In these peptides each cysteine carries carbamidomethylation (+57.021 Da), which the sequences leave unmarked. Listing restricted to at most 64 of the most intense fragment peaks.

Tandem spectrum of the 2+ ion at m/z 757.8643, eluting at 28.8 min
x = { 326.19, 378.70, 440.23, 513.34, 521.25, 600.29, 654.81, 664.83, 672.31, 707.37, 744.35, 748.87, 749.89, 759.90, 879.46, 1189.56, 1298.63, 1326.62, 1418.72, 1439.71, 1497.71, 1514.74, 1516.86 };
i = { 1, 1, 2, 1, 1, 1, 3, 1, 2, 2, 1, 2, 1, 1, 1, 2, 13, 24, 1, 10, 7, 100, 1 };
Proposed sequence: RIEITCAACGGHLG
Est. probability: 80%
Peak annotations: y3+ 326.19; y5+ 440.23; b12-H2O++ 654.81; prec-H2O++ 748.87; b11+ 1189.56; a12+ 1298.63; b12+ 1326.62; b13+ 1439.71; prec+ 1514.74

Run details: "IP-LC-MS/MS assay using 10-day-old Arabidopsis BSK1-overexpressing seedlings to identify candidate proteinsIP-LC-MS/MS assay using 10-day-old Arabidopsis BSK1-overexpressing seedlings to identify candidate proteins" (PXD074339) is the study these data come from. Sample source (organism): Arabidopsis thaliana. Sample details: material: seedlings; time: 10 days; extract: anti-GFP immunoprecipitation. Digestion was done with trypsin. Data were collected with CID fragmentation on timsTOF Pro.